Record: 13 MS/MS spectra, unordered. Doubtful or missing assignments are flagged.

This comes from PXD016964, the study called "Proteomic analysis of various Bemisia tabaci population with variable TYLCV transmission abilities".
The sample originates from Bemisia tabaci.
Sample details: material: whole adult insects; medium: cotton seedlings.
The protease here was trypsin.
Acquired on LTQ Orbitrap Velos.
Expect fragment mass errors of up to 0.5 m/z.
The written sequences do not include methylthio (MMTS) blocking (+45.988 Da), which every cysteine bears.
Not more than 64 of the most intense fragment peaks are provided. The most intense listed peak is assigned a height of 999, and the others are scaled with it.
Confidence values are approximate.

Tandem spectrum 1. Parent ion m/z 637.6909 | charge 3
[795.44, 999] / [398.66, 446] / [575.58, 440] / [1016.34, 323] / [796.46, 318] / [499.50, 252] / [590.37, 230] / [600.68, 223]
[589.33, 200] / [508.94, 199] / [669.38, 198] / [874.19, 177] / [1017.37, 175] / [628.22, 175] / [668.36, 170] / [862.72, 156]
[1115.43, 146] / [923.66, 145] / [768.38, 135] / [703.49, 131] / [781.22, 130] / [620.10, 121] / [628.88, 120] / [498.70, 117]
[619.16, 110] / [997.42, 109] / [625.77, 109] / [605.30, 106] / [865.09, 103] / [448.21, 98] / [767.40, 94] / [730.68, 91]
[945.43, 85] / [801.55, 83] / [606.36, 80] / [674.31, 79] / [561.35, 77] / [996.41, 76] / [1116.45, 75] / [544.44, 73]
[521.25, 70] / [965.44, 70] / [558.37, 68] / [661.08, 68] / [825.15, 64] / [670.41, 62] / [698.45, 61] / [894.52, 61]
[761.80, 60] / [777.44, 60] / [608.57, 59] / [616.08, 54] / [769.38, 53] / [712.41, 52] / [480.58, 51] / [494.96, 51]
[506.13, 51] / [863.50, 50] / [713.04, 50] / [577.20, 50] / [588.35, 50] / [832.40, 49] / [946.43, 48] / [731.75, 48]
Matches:
  SVYHLTMLAVPHLITSK at M+1: secure
Fragment ions:
y7^2: 398.66
y4: 448.21
b9^2: 508.94
b10^2: 558.37
y5: 561.35
y15^3: 575.58
y11^2: 605.30
y6: 698.45
y13-18^2: 703.49
y13^2: 712.41
y7-18: 777.44
y14^2: 781.22
y7: 795.44
y7+i: 796.46
b7: 832.40
y15^2: 862.72
y8: 894.52
b8: 945.43
b8+i: 946.43
y9: 965.44
b9: 1016.34
b9+i: 1017.37
b10: 1115.43
b10+i: 1116.45

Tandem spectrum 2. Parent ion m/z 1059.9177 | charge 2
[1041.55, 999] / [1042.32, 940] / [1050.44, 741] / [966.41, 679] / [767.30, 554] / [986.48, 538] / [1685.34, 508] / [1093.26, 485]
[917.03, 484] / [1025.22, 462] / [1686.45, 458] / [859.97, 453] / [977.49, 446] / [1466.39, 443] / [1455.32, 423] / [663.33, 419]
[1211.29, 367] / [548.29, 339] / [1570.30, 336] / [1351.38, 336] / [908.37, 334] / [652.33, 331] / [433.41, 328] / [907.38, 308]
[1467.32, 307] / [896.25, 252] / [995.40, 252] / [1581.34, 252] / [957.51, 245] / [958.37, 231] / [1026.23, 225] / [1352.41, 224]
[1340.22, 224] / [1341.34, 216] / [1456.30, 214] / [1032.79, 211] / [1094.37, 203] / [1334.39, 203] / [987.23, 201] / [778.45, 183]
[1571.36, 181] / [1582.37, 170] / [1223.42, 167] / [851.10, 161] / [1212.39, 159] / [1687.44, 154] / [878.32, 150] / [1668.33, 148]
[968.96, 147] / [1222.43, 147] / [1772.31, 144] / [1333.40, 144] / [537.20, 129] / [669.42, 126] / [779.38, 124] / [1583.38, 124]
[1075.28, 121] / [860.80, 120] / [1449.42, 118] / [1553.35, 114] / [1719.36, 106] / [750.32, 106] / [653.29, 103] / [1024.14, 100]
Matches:
  GEVNHDDEEGEEDDDSKAK at M+1: probable
Fragment ions:
y4: 433.41
b5: 537.20
y5: 548.29
b6: 652.33
b6+i: 653.29
y6: 663.33
b7-17: 750.32
b7: 767.30
y7: 778.45
y15^2: 859.97
b8-18: 878.32
b8: 896.25
y8: 907.38
y16^2: 917.03
y17^2: 966.41
b18^2: 986.48
b9: 1025.22
b9+i: 1026.23
prec-18^2: 1050.44
y10-18: 1075.28
y10: 1093.26
y10+i: 1094.37
b11: 1211.29
b11+i: 1212.39
y11: 1222.43
y12-18: 1333.40
y12-17: 1334.39
b12: 1340.22
b12+i: 1341.34
y12: 1351.38
y12+i: 1352.41
y13-17: 1449.42
b13: 1455.32
b13+i: 1456.30
y13: 1466.39
y13+i: 1467.32
b14-17: 1553.35
b14: 1570.30
b14+i: 1571.36
y14: 1581.34
y14+i: 1582.37
b15-17: 1668.33
b15: 1685.34
b15+i: 1686.45
b16: 1772.31

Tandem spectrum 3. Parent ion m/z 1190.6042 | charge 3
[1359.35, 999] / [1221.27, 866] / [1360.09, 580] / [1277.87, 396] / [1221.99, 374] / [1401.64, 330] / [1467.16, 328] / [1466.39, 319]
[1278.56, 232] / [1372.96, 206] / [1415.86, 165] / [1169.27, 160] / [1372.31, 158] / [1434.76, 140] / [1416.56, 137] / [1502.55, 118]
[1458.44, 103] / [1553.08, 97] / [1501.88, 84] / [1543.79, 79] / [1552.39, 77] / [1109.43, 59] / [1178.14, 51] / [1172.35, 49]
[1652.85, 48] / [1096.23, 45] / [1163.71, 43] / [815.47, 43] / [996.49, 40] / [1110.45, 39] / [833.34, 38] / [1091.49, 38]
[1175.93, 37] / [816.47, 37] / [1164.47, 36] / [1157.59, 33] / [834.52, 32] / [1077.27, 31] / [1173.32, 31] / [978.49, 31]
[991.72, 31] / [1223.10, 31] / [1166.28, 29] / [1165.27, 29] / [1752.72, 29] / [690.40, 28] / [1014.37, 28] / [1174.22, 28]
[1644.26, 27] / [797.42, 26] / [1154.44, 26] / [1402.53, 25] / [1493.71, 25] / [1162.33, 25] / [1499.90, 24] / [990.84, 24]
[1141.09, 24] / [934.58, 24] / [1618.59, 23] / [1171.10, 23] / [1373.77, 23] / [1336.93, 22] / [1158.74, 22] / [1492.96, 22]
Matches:
  TYSLTATLYIPYAEIREPLFAWYDSNVGASR at M+2: secure
Fragment ions:
y17^2: 990.84
b9: 1014.37
b10-18: 1109.43
b10-18+i: 1110.45
y10: 1154.44
y21^2: 1221.27
y22^2: 1277.87
y23^2: 1359.35
y12: 1372.31
b23-18^2: 1372.96
y24^2: 1415.86
b13: 1458.44
y25^2: 1466.39
y26^2: 1501.88

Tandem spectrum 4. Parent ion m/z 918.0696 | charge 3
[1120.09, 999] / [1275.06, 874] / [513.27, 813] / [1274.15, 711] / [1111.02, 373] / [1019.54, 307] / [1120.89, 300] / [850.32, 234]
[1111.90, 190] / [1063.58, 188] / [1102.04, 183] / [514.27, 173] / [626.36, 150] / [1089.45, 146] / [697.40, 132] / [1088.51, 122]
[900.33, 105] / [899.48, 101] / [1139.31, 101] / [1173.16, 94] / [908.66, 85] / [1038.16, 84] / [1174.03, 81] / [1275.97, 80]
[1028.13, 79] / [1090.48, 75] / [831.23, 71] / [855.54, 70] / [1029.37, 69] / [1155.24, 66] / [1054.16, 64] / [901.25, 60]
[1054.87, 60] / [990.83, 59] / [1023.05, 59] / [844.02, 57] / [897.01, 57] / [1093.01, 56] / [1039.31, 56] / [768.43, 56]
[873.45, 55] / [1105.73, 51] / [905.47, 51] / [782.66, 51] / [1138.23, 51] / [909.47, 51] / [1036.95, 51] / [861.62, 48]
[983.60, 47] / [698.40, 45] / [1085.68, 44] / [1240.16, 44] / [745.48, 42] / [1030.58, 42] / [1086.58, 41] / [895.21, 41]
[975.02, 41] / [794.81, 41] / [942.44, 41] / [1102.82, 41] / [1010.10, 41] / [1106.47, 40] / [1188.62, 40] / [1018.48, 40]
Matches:
  QKGEYSYDDSESEGFSSSAALPPSGR at M+1: probable
Fragment ions:
y5: 513.27
y5+i: 514.27
y6: 626.36
y7: 697.40
y7+i: 698.40
y8: 768.43
y9: 855.54
b16^2: 905.47
y10: 942.44
b19^2: 1028.13
b20^2: 1063.58
b21-18^2: 1111.02
b21^2: 1120.09

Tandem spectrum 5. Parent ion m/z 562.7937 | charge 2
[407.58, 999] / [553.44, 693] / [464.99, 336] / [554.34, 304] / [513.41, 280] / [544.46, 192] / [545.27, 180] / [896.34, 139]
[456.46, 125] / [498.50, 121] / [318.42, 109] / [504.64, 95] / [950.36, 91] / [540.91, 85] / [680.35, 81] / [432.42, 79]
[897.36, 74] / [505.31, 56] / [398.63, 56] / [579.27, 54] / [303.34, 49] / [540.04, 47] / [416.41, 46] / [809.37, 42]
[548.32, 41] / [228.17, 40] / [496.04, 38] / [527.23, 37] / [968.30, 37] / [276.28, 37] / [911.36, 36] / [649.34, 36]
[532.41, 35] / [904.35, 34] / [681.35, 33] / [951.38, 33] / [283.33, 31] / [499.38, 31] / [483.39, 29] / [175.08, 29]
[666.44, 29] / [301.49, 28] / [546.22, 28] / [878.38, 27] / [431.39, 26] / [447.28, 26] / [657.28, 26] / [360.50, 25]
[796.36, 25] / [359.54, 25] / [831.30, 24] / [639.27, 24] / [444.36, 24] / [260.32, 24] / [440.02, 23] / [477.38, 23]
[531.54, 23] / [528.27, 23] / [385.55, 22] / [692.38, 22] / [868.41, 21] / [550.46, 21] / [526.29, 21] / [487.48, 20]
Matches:
  LNSETFGVTR at M+1: secure
Fragment ions:
y1: 175.08
b2: 228.17
y2: 276.28
b5-18: 527.23
b5: 545.27
b5+i: 546.22
prec-18^2: 553.44
y5: 579.27
y6: 680.35
y6+i: 681.35
b6: 692.38
y7: 809.37
b8-17: 831.30
y8-18: 878.38
y8: 896.34
y8+i: 897.36

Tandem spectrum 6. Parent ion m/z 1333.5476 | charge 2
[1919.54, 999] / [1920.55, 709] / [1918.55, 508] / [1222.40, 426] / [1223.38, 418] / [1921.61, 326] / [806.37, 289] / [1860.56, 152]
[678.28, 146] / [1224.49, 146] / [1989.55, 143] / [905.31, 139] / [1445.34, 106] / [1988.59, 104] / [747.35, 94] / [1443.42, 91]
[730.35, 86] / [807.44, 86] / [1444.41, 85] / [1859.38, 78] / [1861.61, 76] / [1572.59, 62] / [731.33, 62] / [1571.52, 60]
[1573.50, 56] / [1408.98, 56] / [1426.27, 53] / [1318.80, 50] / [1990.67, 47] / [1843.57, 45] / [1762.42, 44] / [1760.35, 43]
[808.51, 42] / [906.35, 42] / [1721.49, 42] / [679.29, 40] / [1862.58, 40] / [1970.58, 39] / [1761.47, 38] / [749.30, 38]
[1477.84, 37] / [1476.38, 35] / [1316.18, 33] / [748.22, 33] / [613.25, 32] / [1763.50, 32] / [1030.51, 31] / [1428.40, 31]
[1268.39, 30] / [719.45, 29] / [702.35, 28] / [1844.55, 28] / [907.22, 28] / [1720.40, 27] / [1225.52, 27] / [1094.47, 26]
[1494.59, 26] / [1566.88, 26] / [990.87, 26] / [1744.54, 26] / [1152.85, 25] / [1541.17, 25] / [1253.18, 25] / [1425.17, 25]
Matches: no confident match

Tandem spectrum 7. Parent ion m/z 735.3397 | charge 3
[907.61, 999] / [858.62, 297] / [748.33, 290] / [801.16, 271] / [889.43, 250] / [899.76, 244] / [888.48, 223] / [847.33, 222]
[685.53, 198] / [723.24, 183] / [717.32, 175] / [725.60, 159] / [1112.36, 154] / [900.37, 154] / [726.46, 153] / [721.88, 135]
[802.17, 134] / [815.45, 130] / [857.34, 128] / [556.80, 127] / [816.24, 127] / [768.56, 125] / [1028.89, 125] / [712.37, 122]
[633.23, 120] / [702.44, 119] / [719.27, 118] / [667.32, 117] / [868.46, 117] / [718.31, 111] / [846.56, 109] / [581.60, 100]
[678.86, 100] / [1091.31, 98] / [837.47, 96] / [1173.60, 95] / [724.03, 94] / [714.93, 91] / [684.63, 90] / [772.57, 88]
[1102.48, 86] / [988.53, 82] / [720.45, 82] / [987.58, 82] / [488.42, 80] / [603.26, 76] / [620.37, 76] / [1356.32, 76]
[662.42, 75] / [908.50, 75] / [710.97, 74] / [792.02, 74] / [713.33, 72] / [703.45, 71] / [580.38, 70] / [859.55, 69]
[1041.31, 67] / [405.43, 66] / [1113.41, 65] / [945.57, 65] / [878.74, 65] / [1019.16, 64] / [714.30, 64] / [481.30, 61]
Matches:
  PVADGNITSWADEVDDIEEK at M+1: probable
Fragment ions:
b11^2: 556.80
y10^2: 581.60
y5: 633.23
b7: 667.32
b13^2: 678.86
b14-18^2: 719.27
y6: 748.33
y7: 847.33
b17^2: 899.76
b19^2: 1028.89
b10: 1041.31
y9: 1091.31
b11: 1112.36
b11+i: 1113.41

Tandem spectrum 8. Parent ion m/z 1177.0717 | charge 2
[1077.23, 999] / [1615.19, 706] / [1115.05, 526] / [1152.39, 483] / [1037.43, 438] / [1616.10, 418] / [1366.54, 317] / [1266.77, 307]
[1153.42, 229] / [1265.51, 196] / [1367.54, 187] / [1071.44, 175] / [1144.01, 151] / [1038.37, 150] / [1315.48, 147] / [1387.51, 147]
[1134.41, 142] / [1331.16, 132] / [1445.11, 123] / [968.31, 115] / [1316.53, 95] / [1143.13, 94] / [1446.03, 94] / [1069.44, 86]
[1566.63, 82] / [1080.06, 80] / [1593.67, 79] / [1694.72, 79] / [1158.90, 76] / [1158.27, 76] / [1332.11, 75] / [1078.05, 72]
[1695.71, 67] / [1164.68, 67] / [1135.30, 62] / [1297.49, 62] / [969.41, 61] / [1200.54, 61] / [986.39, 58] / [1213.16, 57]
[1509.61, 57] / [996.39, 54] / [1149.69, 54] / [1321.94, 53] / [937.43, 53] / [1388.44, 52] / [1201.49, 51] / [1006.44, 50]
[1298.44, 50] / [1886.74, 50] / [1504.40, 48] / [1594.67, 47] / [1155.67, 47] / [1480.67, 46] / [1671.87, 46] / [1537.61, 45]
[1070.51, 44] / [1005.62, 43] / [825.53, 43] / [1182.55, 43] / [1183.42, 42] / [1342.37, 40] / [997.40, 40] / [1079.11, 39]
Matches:
  VDVNTETGGLTLDPDFLVDFGK at M+1: favoured
Fragment ions:
b10-18: 968.31
b10: 986.39
y9: 1037.43
y9+i: 1038.37
b11-18 or y20^2: 1069.44
y10-18: 1134.41
y10-18+i: 1135.30
y10: 1152.39
y10+i: 1153.42
b12-18: 1182.55
b12: 1200.54
b12+i: 1201.49
y11: 1265.51
b13-18: 1297.49
b13: 1315.48
b13+i: 1316.53
y12: 1366.54
y12+i: 1367.54
b15-18: 1509.61
y15: 1593.67
y15+i: 1594.67
y16: 1694.72
y16+i: 1695.71
b18: 1886.74

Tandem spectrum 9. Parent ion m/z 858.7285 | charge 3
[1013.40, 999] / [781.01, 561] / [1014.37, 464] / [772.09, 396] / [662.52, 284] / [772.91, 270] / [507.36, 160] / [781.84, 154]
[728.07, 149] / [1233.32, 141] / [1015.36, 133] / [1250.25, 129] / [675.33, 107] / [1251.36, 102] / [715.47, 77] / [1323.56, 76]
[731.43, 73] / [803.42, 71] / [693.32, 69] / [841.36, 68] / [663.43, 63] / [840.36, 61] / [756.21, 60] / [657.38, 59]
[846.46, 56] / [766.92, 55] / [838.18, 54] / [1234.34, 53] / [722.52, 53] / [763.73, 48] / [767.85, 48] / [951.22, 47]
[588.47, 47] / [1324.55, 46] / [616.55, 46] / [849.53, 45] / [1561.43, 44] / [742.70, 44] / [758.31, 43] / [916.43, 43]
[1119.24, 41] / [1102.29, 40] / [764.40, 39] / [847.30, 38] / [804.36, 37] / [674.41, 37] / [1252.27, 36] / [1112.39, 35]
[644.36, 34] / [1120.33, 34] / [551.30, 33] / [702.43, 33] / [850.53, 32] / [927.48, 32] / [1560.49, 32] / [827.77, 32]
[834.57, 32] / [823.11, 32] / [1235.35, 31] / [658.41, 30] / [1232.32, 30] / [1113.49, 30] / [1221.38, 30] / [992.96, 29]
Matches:
  QQCAFHASAEMPNVPLTNPAAAMK at M+1: favoured
  QQ(+0.98)CAFHASAEMPNVPLTNPAAAMK: outside chance
  Q(+0.98)QCAFHASAEMPNVPLTNPAAAMK: outside chance
Deamidation and a 13C precursor both add about 1 Da.
Fragment ions (first sequence):
y10^2: 507.36
y13^2: 662.52
y7: 702.43
y14^2: 728.07
b14-18^2 or b14-17^2: 772.09
b14^2: 781.01
y8: 803.42
y8+i: 804.36
y16^2: 827.77
y9: 916.43
y10: 1013.40
y10+i: 1014.37
b10-17: 1102.29
y11: 1112.39
y11+i: 1113.49
b10: 1119.24
b10+i: 1120.33
b11-18: 1232.32
b11-17: 1233.32
b11-17+i: 1234.34
b11: 1250.25
b11+i: 1251.36
y13: 1323.56
y13+i: 1324.55
b14: 1560.49

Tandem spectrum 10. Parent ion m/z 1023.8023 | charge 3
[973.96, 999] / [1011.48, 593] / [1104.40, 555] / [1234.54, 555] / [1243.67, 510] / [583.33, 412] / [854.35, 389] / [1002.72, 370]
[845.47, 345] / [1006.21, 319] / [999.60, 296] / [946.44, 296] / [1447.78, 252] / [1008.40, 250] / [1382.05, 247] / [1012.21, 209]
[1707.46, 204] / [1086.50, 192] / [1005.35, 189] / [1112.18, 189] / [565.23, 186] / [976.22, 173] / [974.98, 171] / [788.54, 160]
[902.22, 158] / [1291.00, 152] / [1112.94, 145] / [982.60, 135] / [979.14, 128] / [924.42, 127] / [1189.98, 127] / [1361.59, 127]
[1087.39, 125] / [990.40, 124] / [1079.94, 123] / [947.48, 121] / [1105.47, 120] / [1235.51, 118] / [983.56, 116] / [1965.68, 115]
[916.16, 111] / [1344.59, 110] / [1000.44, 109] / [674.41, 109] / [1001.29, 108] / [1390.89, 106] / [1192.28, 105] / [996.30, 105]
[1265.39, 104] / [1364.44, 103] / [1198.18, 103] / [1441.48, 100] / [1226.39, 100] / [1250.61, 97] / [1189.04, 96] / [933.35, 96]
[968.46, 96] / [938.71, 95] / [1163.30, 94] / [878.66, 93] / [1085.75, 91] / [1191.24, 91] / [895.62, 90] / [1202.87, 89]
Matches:
  VGDTPIPGSGGYCDDNIGTVSATGNGESILR at M+1: probable
Fragment ions:
b6-18: 565.23
b6: 583.33
y6: 674.41
y7: 788.54
y8: 845.47
b17^2: 854.35
b19-18^2: 924.42
b19^2: 933.35
y9: 946.44
y9+i: 947.48
b20-18^2: 973.96
y10-18: 999.60
y10-18+i: 1000.44
y11-18: 1086.50
y11-18+i: 1087.39
y11: 1104.40
y11+i: 1105.47
b25-18^2: 1189.04
b25^2: 1198.18
b26^2: 1226.39
y25-18^2: 1234.54
y25^2: 1243.67
b13: 1250.61
b27^2 or y26-18^2: 1291.00
y14-17: 1344.59
y14: 1361.59
b29-18^2: 1382.05
b30^2 or y29-18^2: 1447.78

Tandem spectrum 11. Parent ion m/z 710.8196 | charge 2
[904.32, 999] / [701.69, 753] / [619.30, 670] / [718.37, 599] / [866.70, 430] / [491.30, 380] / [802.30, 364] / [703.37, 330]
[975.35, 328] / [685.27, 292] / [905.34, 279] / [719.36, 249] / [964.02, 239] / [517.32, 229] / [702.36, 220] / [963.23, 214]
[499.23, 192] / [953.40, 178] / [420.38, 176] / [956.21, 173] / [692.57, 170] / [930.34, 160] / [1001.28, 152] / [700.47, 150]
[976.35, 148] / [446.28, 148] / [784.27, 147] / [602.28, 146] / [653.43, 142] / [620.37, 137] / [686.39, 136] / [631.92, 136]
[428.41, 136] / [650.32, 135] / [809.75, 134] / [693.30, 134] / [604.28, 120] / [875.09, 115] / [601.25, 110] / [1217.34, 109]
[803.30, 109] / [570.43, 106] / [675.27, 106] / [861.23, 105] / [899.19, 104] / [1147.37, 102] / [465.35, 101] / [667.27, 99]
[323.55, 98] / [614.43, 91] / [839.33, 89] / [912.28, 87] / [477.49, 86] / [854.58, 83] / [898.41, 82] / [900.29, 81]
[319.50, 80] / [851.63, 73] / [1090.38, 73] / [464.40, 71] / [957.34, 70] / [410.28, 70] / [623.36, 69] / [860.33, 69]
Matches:
  ASN(+0.98)GDAWVQATDGK: secure
Mass error: -1.4 ppm
Fragment ions:
y4: 420.38
b5: 446.28
y5: 491.30
b6-18: 499.23
b6: 517.32
y6-18: 601.25
y6-17: 602.28
y6: 619.30
y6+i: 620.37
y12^2: 631.92
y13^2 or a7: 675.27
b7-18: 685.27
b7-18+i: 686.39
prec-18^2: 701.69
b7: 703.37
y7: 718.37
y7+i: 719.36
b8-18: 784.27
b8: 802.30
b8+i: 803.30
y8: 904.32
y8+i: 905.34
b9-18: 912.28
b9: 930.34
y9: 975.35
y9+i: 976.35
b10: 1001.28
y10: 1090.38
y11: 1147.37
b12: 1217.34

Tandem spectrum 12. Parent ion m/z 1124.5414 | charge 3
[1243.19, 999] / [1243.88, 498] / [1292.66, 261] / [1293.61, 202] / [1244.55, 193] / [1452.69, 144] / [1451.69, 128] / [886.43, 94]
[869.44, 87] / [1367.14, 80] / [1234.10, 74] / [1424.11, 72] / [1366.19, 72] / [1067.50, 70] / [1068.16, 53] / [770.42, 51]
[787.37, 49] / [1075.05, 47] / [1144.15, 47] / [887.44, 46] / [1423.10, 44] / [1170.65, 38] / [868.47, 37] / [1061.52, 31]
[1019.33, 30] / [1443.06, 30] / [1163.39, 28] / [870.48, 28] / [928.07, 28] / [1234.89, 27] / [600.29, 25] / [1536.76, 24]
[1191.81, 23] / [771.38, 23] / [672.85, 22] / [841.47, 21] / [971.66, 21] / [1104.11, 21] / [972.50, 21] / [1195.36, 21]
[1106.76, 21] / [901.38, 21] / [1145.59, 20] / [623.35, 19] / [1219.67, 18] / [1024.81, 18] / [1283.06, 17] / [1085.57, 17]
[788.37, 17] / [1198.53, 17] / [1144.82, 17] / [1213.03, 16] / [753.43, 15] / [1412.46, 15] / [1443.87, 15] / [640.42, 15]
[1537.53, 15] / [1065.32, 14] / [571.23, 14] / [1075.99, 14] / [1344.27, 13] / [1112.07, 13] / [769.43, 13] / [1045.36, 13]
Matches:
  AVQGLGNFVPTPTFSPTCYPAFKPEENGIDK at M+1: favoured
  AVQ(+0.98)GLGNFVPTPTFSPTCYPAFKPEENGIDK: outside chance
Fragment ions (first sequence):
y12^2: 672.85
b8-17: 770.42
b8-17+i: 771.38
b9-18: 868.47
b9-17: 869.44
b9-17+i: 870.48
b9: 886.43
b9+i: 887.44
y8: 901.38
y16^2: 928.07
y17^2: 971.66
y20^2: 1144.15
y22^2: 1243.19
y23^2: 1292.66
y24^2: 1366.19
y25^2: 1423.10
y26^2: 1451.69
y28^2: 1536.76

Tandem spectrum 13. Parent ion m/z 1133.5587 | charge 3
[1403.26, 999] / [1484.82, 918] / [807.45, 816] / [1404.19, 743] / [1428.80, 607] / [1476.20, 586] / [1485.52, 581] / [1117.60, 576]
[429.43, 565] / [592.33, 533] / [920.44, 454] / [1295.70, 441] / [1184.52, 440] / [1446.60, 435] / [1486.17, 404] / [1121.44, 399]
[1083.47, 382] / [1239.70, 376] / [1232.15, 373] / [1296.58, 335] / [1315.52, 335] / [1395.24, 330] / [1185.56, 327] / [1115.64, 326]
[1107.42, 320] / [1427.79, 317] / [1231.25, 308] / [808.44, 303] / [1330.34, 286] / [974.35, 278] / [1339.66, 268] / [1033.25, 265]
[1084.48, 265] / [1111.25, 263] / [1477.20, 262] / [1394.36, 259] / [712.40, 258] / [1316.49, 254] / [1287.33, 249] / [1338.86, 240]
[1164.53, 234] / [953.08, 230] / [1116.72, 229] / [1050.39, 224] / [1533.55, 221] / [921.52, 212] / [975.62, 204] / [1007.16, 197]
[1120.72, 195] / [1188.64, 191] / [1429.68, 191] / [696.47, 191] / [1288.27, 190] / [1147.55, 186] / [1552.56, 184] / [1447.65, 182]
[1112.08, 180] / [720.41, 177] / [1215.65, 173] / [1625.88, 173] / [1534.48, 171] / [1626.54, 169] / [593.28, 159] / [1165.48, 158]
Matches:
  QLIKPEELVNPNMDELSMMTYLSQYPNAK at M+2: favoured
  QLIKPEELVNPN(+0.98)MDELSMMTYLSQYPNAK at M+1: outside chance
Deamidation and a 13C precursor both add about 1 Da.
Fragment ions (first sequence):
y5: 592.33
y5+i: 593.28
y6: 720.41
y7: 807.45
y7+i: 808.44
y8: 920.44
y8+i: 921.52
y9: 1083.47
y9+i: 1084.48
b19^2: 1107.42
b10-17: 1147.55
b10: 1164.53
b10+i: 1165.48
y10: 1184.52
y10+i: 1185.56
b22^2: 1295.70
y11: 1315.52
y11+i: 1316.49
b23-18^2: 1330.34
b24-18^2: 1394.36
b24^2: 1403.26
y12: 1446.60
y12+i: 1447.65
b25^2: 1484.82
y13 or b26^2: 1533.55
b28^2 or y28-18^2: 1625.88